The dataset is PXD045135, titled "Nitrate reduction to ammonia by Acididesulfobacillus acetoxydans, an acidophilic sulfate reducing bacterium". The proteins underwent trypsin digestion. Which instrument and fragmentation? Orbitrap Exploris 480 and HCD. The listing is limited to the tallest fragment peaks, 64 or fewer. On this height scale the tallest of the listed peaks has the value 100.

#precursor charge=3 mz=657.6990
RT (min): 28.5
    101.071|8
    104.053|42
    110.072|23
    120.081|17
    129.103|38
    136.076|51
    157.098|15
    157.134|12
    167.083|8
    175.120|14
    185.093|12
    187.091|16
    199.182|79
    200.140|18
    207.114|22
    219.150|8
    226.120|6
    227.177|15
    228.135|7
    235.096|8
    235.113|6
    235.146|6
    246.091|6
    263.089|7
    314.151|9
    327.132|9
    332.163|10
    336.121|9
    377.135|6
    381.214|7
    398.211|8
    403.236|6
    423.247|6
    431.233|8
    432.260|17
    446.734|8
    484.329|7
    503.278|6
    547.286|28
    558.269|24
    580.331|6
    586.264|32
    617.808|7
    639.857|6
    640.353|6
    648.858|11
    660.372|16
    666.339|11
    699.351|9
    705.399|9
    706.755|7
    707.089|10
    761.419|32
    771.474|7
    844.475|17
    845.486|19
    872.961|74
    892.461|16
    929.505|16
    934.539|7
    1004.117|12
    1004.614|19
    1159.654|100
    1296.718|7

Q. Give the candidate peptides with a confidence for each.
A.
1. IIGYDLHPQYSVTPLVR | 99%

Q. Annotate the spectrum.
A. {"y1": 175.120, "y4": 484.329, "y7": 771.474, "y8": 934.539, "y10": 1159.654, "y10 2+": 580.331, "y11": 1296.718, "y11 2+": 648.858, "y12 2+": 705.399, "y15 2+": 872.961, "y16 2+": 929.505, "b2": 227.177, "y11-H2O 2+": 639.857, "y11-NH3 2+": 640.353, "a2": 199.182, "PQ internal": 226.120, "GYD internal": 336.121, "Imm-Q": 101.071, "Imm-H": 110.072, "Imm-Y": 136.076}

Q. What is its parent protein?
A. Carbamoyltransferase (DEACI_1593, A0A8S0W3G1), residues 460 to 476.